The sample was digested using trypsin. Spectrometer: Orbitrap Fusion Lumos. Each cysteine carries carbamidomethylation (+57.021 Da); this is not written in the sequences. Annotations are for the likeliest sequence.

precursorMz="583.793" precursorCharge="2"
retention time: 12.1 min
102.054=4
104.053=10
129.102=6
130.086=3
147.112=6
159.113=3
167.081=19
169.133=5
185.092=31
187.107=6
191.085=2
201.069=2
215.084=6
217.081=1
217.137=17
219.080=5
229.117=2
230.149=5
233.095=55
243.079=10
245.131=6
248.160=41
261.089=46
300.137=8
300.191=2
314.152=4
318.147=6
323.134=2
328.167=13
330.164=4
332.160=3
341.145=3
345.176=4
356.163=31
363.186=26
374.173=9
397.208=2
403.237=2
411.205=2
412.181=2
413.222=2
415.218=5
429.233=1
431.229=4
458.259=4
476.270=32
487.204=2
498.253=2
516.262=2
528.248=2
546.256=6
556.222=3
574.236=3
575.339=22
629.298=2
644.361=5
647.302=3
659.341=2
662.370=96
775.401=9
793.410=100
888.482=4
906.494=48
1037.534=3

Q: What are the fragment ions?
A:
102.054 a1
104.053 imm M
129.102 y1-H2O
130.086 y1-NH3
147.112 y1
159.113 SV-CO internal
187.107 SV internal
191.085 MS-CO internal
201.069 MS-H2O internal
217.081 DT internal
217.137 MI-CO internal
219.080 MS internal
229.117 LD internal
230.149 y2-H2O
233.095 a2
243.079 b2-H2O
245.131 MI internal
248.160 y2
261.089 b2
300.137 MSV-H2O internal
300.191 SVL internal
314.152 IMS-H2O internal
318.147 MSV internal
330.164 LDT internal
332.160 IMS internal
345.176 y3-H2O
356.163 b3-H2O
363.186 y3
374.173 b3
397.208 y7(2+)
415.218 SVLD internal
429.233 VLDT internal
431.229 IMSV internal
458.259 y4-H2O
476.270 y4
487.204 b4-H2O
574.236 b5-H2O
575.339 y5
644.361 y6-H2O
662.370 y6
775.401 y7-H2O
793.410 y7
888.482 y8-H2O
906.494 y8
1037.534 y9

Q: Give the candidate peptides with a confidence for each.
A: {"EMIMSVLDTK": 0.99}